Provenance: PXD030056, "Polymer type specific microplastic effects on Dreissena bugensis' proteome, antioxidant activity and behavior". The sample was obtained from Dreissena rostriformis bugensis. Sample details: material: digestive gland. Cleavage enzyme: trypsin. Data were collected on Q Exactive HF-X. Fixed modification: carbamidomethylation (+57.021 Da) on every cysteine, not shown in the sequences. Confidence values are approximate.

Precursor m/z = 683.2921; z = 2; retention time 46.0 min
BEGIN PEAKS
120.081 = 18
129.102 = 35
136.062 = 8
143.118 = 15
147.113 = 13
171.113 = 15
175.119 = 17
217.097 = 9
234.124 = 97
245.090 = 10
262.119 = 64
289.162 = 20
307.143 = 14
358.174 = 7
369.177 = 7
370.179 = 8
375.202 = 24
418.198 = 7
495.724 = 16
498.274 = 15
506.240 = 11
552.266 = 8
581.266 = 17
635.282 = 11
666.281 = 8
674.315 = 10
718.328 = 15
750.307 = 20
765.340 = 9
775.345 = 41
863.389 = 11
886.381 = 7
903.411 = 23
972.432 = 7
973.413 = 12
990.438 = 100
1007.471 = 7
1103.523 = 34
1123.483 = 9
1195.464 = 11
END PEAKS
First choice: VAGDCLDEAQCK - almost certain
Modifications: only the fixed ones
Elemental formula: C53H88N16O22S2
Calculated monoisotopic mass: 1364.5701 Da
Cleavages seen: 7 of 11
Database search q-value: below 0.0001
Protein: Uncharacterized protein (DPMN_113002, A0A9D4KGP5)
Protein positions: 26-37
Measured neutral mass: 1364.570 Da
Matched peaks:
* 147.113 = y1
* 307.143 = y2
* 506.240 = y4
* 635.282 = y5
* 750.307 = y6
* 863.389 = y7
* 1195.464 = y10
* 171.113 = b2
* 129.102 = y1-H2O
* 143.118 = a2